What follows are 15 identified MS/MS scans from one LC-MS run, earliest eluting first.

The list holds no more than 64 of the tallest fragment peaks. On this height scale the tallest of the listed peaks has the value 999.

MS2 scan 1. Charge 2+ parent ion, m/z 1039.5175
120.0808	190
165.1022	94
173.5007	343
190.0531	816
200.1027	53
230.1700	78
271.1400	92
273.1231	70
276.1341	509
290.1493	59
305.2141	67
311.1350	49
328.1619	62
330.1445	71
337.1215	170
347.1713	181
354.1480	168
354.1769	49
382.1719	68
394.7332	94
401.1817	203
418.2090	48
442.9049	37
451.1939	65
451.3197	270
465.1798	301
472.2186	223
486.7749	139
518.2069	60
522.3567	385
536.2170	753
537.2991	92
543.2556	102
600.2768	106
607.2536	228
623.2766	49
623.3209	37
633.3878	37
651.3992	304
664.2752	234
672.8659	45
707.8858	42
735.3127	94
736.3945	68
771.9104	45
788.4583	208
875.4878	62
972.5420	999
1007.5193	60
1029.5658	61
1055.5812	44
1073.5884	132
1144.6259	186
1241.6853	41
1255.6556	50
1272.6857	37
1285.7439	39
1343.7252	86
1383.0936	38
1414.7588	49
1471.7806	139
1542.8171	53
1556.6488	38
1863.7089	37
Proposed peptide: (+42.01)-M(+15.99)FQAAGAAQATPSHEAK(+304.21) [confident, 99%]
Formula: C83[13C]7H141N23[15N]2O29S
Fragment annotation: 120.0808: F immonium; 190.0531: b1; 200.1027: internal-QA; 271.1400: internal-QAA; 273.1231: b2-CH4SO; 276.1341: internal-FQ; 305.2141: intact tag; 328.1619: internal-QAAG; 337.1215: b2; 347.1713: internal-FQA; 401.1817: b3-CH4SO; 418.2090: internal-FQAA; 451.1939: internal-PSHE; 451.3197: y1; 465.1798: b3; 472.2186: b4-CH4SO; 518.2069: b4-H2O; 522.3567: y2; 536.2170: b4; 543.2556: b5-CH4SO; 600.2768: b6-CH4SO; 607.2536: b5; 633.3878: y3-H2O; 651.3992: y3; 664.2752: b6; 707.8858: y11 2+; 735.3127: b7; 736.3945: y12 2+; 771.9104: y13 2+; 788.4583: y4; 875.4878: y5; 972.5420: y6; 1007.5193: precursor-CH4SO 2+; 1055.5812: y7-H2O; 1073.5884: y7; 1144.6259: y8; 1255.6556: y9-NH3; 1272.6857: y9; 1343.7252: y10; 1414.7588: y11; 1471.7806: y12; 1542.8171: y13

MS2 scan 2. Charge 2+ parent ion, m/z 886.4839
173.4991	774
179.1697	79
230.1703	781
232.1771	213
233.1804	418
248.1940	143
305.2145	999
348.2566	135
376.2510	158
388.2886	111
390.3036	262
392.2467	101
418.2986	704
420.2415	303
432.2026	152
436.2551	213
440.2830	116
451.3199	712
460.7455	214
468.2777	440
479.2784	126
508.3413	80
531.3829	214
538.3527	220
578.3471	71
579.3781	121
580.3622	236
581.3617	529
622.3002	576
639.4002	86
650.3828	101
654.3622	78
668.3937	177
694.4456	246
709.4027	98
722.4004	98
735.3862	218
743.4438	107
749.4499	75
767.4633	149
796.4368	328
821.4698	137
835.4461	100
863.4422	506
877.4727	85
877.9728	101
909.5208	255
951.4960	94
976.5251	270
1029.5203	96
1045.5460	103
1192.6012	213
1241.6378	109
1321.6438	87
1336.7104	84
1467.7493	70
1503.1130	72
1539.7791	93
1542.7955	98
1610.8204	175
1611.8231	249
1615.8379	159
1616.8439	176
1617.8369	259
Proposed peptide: (+304.21)-DSDLQLSEEK(+304.21) [confident, 99%]
Formula: C63[13C]14H128N14[15N]4O28
Fragment annotation: 305.2145: intact tag; 392.2467: a1; 420.2415: b1; 451.3199: y1; 479.2784: a2; 580.3622: y2; 622.3002: b3; 709.4027: y3; 735.3862: b4; 796.4368: y4; 835.4461: a5; 863.4422: b5; 877.4727: precursor-H2O 2+; 877.9728: precursor-NH3 2+; 909.5208: y5; 976.5251: b6; 1045.5460: b7-H2O; 1192.6012: b8; 1321.6438: b9

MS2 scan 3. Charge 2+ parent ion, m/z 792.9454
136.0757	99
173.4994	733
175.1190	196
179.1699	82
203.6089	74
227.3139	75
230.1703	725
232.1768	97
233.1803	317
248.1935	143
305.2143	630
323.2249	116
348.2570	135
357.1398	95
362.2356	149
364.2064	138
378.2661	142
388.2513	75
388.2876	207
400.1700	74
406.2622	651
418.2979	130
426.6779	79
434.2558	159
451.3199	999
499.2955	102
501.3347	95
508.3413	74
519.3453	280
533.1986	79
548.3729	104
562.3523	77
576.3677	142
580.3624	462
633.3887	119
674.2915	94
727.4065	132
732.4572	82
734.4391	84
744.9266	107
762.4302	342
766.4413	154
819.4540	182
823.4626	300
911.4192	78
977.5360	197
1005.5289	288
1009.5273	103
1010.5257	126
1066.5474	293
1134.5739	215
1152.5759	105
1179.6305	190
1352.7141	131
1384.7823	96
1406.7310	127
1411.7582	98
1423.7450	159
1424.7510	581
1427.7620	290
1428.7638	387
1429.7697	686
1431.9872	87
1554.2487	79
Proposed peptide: (+304.21)-TLGGEGWEK(+304.21) [confident, 99%]
Formula: C59[13C]14H115N13[15N]4O21
Fragment annotation: 305.2143: intact tag; 378.2661: a1; 406.2622: b1; 451.3199: y1; 501.3347: b2-H2O; 519.3453: b2; 548.3729: a3; 562.3523: y2-H2O; 576.3677: b3; 580.3624: y2; 633.3887: b4; 734.4391: a5; 762.4302: b5; 766.4413: y3; 819.4540: b6; 823.4626: y4; 977.5360: a7; 1005.5289: b7; 1009.5273: y6; 1010.5257: y6 iso1; 1066.5474: y7; 1134.5739: b8; 1179.6305: y8

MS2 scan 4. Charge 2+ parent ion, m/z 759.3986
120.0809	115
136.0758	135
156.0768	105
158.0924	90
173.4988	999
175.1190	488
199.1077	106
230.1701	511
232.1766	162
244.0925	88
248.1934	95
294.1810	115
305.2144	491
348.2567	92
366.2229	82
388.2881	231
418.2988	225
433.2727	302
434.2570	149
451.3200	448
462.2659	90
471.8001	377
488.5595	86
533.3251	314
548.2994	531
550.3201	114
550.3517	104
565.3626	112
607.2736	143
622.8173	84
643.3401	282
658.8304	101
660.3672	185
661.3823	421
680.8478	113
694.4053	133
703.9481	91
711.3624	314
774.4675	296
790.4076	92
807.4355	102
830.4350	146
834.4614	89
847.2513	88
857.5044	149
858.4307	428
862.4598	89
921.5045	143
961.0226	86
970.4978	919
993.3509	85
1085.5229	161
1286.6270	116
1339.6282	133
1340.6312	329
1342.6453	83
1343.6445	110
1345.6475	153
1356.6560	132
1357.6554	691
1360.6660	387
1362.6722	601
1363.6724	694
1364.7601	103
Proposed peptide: (+304.21)-QDYFPTLSSR [confident, 99%]
Formula: C62[13C]7H105N15[15N]2O21
Fragment annotation: 120.0809: F immonium; 136.0758: Y immonium; 158.0924: y1-NH3; 175.1190: y1; 305.2144: intact tag; 433.2727: b1; 462.2659: y4; 548.2994: b2; 643.3401: y6-NH3; 660.3672: y6; 711.3624: b3; 790.4076: y7-NH3; 807.4355: y7; 830.4350: a4; 858.4307: b4; 970.4978: y8; 1085.5229: y9

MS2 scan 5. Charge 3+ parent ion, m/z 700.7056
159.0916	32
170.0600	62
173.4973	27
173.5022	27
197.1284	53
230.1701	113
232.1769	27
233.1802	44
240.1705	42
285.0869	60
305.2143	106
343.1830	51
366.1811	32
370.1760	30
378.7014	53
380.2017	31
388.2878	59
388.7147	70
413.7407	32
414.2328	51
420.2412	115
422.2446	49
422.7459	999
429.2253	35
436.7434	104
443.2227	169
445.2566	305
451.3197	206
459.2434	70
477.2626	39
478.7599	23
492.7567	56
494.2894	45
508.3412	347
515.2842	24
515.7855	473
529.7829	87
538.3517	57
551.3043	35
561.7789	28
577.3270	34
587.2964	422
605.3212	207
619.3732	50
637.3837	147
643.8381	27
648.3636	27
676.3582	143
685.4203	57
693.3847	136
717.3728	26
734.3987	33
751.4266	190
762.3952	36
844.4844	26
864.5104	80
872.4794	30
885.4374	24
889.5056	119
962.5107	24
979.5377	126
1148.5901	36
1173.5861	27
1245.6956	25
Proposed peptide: (+304.21)-AHDGAEVC(+57.02)SAIFSK(+304.21) [fairly confident, 90%]
Formula: C79[13C]14H148N20[15N]4O28S
Fragment annotation: 305.2143: intact tag; 343.1830: b4 2+; 378.7014: b5 2+; 443.2227: b6 2+; 451.3197: y1; 492.7567: b7 2+; 538.3517: y2; 685.4203: y3; 885.4374: b6

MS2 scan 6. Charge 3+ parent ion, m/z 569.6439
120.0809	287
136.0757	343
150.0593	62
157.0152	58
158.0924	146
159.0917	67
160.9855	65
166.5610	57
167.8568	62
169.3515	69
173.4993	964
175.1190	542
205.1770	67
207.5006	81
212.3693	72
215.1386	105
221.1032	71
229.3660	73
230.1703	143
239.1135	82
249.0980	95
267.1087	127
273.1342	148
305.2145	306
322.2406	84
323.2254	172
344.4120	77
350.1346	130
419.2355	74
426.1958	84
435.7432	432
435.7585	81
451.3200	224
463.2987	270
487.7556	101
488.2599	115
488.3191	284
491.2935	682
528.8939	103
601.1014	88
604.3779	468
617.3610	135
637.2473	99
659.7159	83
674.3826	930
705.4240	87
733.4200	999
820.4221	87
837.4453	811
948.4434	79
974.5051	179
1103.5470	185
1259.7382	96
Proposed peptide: (+304.21)-WIEHYGEVTIR [confident, 99%]
Formula: C73[13C]7H120N18[15N]2O21
Fragment annotation: 136.0757: Y immonium; 158.0924: y1-NH3; 159.0917: W immonium; 175.1190: y1; 215.1386: internal-TI; 239.1135: internal-EH-CO; 249.0980: internal-EH-H2O; 267.1087: internal-EH; 305.2145: intact tag; 350.1346: internal-YGE; 435.7432: b4 2+; 463.2987: a1; 487.7556: y8 2+; 488.2599: y8 2+ iso1; 488.3191: y4; 491.2935: b1; 604.3779: b2; 617.3610: y5; 674.3826: y6; 705.4240: a3; 733.4200: b3; 820.4221: y7-NH3; 837.4453: y7; 974.5051: y8; 1103.5470: y9

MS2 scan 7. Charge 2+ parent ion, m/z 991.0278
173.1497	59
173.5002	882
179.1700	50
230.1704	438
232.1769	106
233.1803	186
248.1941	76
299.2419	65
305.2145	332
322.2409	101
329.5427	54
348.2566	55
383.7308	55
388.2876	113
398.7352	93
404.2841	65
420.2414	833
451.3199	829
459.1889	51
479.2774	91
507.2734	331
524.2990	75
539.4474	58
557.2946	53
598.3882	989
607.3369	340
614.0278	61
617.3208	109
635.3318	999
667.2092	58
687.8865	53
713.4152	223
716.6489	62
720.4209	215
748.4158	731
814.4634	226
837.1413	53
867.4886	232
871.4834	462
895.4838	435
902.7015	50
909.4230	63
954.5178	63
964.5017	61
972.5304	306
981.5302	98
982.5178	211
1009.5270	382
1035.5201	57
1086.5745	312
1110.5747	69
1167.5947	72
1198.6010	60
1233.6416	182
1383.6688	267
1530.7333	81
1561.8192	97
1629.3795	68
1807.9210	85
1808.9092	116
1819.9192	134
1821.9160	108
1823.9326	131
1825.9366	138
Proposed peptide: (+304.21)-DSQLFNTGTDFK(+304.21) [confident, 99%]
Formula: C76[13C]14H139N17[15N]4O28
Fragment annotation: 305.2145: intact tag; 420.2414: b1; 451.3199: y1; 479.2774: a2; 507.2734: b2; 598.3882: y2; 607.3369: a3; 617.3208: y8 2+; 635.3318: b3; 713.4152: y3; 720.4209: a4; 748.4158: b4; 814.4634: y4; 867.4886: a5; 871.4834: y5; 895.4838: b5; 954.5178: y6-H2O; 972.5304: y6; 981.5302: a6; 982.5178: precursor-NH3 2+; 1009.5270: b6; 1086.5745: y7; 1110.5747: b7; 1167.5947: b8; 1233.6416: y8; 1383.6688: b10; 1530.7333: b11; 1561.8192: y11

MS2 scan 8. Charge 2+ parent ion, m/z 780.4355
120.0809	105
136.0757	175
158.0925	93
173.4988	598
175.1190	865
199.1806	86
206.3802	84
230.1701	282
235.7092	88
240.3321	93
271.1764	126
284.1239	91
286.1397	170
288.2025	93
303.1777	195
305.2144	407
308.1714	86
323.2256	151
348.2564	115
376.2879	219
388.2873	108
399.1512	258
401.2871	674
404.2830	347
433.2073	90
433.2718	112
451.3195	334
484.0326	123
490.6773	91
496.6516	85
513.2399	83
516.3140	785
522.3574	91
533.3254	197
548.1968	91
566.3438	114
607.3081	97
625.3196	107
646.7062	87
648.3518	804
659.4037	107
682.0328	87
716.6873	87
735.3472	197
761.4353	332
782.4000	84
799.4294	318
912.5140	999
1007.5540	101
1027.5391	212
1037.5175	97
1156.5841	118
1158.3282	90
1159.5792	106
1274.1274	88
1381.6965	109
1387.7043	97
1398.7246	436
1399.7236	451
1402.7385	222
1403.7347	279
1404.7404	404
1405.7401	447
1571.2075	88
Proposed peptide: (+304.21)-VEDLPADDILR [confident, 99%]
Formula: C62[13C]7H115N15[15N]2O23
Fragment annotation: 158.0925: y1-NH3; 175.1190: y1; 271.1764: y2-NH3; 284.1239: internal-PAD; 288.2025: y2; 305.2144: intact tag; 376.2879: a1; 399.1512: internal-PADD; 401.2871: y3; 404.2830: b1; 516.3140: y4; 533.3254: b2; 625.3196: internal-PADDIL; 648.3518: b3; 761.4353: b4; 782.4000: y7-NH3; 799.4294: y7; 912.5140: y8; 1027.5391: y9; 1156.5841: y10; 1159.5792: b8

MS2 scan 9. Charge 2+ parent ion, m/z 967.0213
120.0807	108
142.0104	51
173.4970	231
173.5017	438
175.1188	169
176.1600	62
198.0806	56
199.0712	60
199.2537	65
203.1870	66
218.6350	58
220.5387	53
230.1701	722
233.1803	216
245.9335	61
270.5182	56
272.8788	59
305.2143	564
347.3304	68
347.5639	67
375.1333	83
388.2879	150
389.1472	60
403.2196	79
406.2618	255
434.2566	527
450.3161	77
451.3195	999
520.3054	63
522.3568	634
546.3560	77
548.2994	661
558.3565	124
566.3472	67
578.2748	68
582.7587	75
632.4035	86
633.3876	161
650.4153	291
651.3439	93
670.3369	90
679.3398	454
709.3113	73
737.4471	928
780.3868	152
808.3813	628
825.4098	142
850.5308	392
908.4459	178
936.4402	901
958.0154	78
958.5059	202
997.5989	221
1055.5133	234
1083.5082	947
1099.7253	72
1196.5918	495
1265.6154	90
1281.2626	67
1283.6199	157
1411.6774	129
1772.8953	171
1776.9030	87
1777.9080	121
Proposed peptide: (+304.21)-ENMEQFISQAK(+304.21) [confident, 99%]
Formula: C72[13C]14H139N17[15N]4O26S
Fragment annotation: 120.0807: F immonium; 305.2143: intact tag; 375.1333: internal-NME; 389.1472: internal-MEQ; 406.2618: a1; 434.2566: b1; 451.3195: y1; 520.3054: a2; 522.3568: y2; 548.2994: b2; 632.4035: y3-H2O; 633.3876: y3-NH3; 650.4153: y3; 651.3439: a3; 679.3398: b3; 737.4471: y4; 780.3868: a4; 808.3813: b4; 850.5308: y5; 908.4459: a5; 936.4402: b5; 958.0154: precursor-H2O 2+; 958.5059: precursor-NH3 2+; 997.5989: y6; 1055.5133: a6; 1083.5082: b6; 1196.5918: b7; 1265.6154: b8-H2O; 1283.6199: b8; 1411.6774: b9

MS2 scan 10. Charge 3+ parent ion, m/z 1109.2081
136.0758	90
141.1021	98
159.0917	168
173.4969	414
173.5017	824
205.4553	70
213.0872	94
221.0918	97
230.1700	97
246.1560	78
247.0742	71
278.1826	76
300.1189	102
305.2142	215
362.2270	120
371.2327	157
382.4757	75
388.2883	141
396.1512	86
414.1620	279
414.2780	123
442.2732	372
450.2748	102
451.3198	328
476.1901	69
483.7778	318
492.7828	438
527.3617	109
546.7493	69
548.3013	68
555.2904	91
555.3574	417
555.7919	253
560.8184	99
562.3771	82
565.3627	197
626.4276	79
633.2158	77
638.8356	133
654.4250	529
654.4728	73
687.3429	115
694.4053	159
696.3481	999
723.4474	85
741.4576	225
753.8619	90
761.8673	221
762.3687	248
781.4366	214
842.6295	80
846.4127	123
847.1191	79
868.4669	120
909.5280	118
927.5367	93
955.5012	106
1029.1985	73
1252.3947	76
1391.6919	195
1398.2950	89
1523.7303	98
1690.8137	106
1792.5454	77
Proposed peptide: (+304.21)-HIVSWGYEDMLPAPDSNPGSSSENK(+304.21) [fairly confident, 90%]
Formula: C133[13C]14H223N33[15N]4O48S
Fragment annotation: 136.0758: Y immonium; 159.0917: W immonium; 213.0872: internal-PD; 221.0918: internal-GY; 247.0742: internal-DM; 278.1826: b2 2+; 300.1189: internal-PDS; 305.2142: intact tag; 362.2270: b4-H2O 2+; 371.2327: b4 2+; 414.1620: internal-PDSN; 414.2780: a1; 442.2732: b1; 451.3198: y1; 483.7778: b6-H2O 2+; 492.7828: b6 2+; 527.3617: a2; 555.2904: y8 2+; 555.3574: b2; 565.3627: y2; 626.4276: a3; 638.8356: b8 2+; 654.4250: b3; 687.3429: b9-H2O 2+; 694.4053: y3; 696.3481: b9 2+; 723.4474: b4-H2O; 741.4576: b4; 761.8673: b10 2+; 762.3687: b10 2+ iso1; 781.4366: y4; 868.4669: y5; 909.5280: b5-H2O; 927.5367: b5; 955.5012: y6; 1391.6919: b9; 1690.8137: y14

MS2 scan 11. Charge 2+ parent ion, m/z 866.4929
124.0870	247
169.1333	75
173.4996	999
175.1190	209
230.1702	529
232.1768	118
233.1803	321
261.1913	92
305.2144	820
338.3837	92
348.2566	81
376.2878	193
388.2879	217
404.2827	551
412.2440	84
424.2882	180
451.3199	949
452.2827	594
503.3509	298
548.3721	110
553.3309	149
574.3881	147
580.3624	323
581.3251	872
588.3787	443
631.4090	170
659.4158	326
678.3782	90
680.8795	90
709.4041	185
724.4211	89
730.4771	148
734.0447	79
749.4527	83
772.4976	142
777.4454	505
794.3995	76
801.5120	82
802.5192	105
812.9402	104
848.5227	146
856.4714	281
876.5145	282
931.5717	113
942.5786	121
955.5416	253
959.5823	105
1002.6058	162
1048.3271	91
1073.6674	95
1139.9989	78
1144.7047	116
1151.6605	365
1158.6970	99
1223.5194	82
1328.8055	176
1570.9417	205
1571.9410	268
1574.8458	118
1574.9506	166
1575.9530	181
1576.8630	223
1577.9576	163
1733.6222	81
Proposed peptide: (+304.21)-FEPVVFEEK(+304.21) [confident, 99%]
Formula: C70[13C]14H128N12[15N]4O22
Fragment annotation: 305.2144: intact tag; 424.2882: a1; 451.3199: y1; 452.2827: b1; 553.3309: a2; 580.3624: y2; 581.3251: b2; 678.3782: b3; 709.4041: y3; 749.4527: a4; 777.4454: b4; 848.5227: a5; 856.4714: y4; 876.5145: b5; 955.5416: y5; 1151.6605: y7
Likely also present: (+304.21)-VVAGVASALAHK(+304.21)/2 at m/z 866.04, with 503.3509: b2; 574.3881: b3; 588.3787: y2; 631.4090: b4; 659.4158: y3; 730.4771: b5; 772.4976: y4; 801.5120: b6; 959.5823: b8

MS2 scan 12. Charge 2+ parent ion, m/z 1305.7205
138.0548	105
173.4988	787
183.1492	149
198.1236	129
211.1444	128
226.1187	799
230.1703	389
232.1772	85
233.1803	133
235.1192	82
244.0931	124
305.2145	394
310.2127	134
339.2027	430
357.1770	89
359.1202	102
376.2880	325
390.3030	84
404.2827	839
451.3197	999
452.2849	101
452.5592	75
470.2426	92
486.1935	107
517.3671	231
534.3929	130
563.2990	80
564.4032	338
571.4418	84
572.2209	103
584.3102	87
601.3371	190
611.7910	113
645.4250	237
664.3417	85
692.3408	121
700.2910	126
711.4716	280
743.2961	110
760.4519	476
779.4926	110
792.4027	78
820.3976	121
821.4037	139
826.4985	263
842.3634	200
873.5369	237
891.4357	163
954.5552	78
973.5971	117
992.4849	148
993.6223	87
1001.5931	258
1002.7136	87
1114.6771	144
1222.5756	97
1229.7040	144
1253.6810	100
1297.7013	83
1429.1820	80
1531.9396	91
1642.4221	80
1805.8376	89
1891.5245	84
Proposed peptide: (+304.21)-VLQDLQLDQGNQQDFIK(+304.21) [confident, 99%]
Formula: C103[13C]14H190N26[15N]4O36
Fragment annotation: 305.2145: intact tag; 357.1770: internal-LQD; 376.2880: a1; 404.2827: b1; 451.3197: y1; 486.1935: internal-NQQD; 517.3671: b2; 564.4032: y2; 645.4250: b3; 711.4716: y3; 760.4519: b4; 826.4985: y4; 873.5369: b5; 954.5552: y5; 973.5971: a6; 1001.5931: b6; 1114.6771: b7; 1229.7040: b8; 1253.6810: y8

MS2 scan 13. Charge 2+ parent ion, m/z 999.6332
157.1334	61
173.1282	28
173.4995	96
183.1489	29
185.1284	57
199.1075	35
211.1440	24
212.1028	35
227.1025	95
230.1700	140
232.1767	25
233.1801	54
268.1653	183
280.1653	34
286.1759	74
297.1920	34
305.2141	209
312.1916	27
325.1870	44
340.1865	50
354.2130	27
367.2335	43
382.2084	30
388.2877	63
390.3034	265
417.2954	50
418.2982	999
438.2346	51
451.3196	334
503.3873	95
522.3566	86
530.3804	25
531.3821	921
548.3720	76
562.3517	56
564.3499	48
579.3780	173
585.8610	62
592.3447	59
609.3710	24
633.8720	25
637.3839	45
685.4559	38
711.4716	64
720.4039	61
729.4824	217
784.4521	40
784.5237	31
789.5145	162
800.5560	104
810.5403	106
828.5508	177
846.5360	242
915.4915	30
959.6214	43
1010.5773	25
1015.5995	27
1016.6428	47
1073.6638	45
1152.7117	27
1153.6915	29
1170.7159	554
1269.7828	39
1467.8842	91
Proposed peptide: (+304.21)-LLPTVPGGLGPIQK(+304.21) [confident, 99%]
Formula: C81[13C]14H162N18[15N]4O23
Fragment annotation: 183.1489: internal-LP-CO; 199.1075: internal-PT; 211.1440: internal-LP; 212.1028: internal-PGG; 268.1653: internal-LGP; 305.2141: intact tag; 312.1916: internal-LPT; 325.1870: internal-PGGL; 382.2084: internal-PGGLG; 390.3034: a1; 418.2982: b1; 451.3196: y1; 503.3873: a2; 531.3821: b2; 562.3517: y2-NH3; 579.3780: y2; 585.8610: y9 2+; 711.4716: b4-H2O; 729.4824: b4; 789.5145: y4; 800.5560: a5; 810.5403: b5-H2O; 828.5508: b5; 846.5360: y5; 959.6214: y6; 1016.6428: y7; 1073.6638: y8; 1153.6915: y9-NH3; 1170.7159: y9; 1269.7828: y10; 1467.8842: y12

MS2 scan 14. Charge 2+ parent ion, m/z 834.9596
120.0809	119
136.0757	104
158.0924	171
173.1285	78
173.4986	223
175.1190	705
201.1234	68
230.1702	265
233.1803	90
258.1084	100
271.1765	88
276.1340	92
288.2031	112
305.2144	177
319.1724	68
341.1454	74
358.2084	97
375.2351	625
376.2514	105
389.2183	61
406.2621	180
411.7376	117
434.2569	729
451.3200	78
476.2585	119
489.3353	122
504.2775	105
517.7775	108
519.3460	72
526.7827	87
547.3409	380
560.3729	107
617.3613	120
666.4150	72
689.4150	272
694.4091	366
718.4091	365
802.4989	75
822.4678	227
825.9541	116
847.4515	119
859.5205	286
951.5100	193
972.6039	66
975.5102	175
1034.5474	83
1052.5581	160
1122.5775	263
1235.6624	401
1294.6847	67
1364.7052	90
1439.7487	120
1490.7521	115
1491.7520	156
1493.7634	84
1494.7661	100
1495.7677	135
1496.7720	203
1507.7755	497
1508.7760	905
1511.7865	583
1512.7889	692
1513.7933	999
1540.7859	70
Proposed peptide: (+304.21)-ELFQETLESLR [confident, 99%]
Formula: C68[13C]7H122N16[15N]2O24
Fragment annotation: 120.0809: F immonium; 158.0924: y1-NH3; 173.1285: internal-SL-CO; 175.1190: y1; 201.1234: internal-SL; 258.1084: internal-QE; 271.1765: y2-NH3; 276.1340: internal-FQ; 288.2031: y2; 305.2144: intact tag; 358.2084: y3-NH3; 375.2351: y3; 389.2183: internal-LFQ; 406.2621: a1; 434.2569: b1; 504.2775: y4; 519.3460: a2; 547.3409: b2; 617.3613: y5; 666.4150: a3; 694.4091: b3; 718.4091: y6; 822.4678: b4; 825.9541: precursor-H2O 2+; 847.4515: y7; 951.5100: b5; 975.5102: y8; 1034.5474: b6-H2O; 1052.5581: b6; 1122.5775: y9; 1235.6624: y10; 1294.6847: b8

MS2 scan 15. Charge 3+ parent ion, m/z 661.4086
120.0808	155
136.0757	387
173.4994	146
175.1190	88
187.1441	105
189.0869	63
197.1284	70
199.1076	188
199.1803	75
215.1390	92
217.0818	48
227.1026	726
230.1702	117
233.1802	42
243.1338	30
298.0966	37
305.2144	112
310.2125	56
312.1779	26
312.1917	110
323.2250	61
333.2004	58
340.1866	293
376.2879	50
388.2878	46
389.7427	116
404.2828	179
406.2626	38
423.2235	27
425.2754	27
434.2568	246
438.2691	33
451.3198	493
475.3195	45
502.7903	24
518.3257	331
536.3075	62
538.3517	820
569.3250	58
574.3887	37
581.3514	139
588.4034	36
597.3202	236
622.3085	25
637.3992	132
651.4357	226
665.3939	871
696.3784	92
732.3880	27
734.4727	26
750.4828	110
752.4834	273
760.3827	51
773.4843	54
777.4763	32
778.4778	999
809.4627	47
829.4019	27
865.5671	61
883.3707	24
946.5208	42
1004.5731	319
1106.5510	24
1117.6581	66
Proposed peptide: (+304.21)-VNFLPEIITLSK(+304.21) [confident, 99%]
Formula: C81[13C]14H158N16[15N]4O24
Fragment annotation: 120.0808: F immonium; 187.1441: internal-IT-CO; 197.1284: internal-IT-H2O; 199.1076: internal-PE-CO; 215.1390: internal-IT; 227.1026: internal-PE; 243.1338: internal-EI; 305.2144: intact tag; 340.1866: internal-LPE; 376.2879: a1; 404.2828: b1; 451.3198: y1; 518.3257: b2; 538.3517: y2; 637.3992: a3; 651.4357: y3; 665.3939: b3; 734.4727: y4-H2O; 750.4828: a4; 752.4834: y4; 778.4778: b4; 865.5671: y5; 1004.5731: b6; 1117.6581: b7

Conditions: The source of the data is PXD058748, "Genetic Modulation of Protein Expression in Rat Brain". Sample from Rattus norvegicus. Sample conditions: material: whole brain. Proteins were digested with trypsin. Fragmentation was carried out by HCD, with Orbitrap Fusion as the instrument.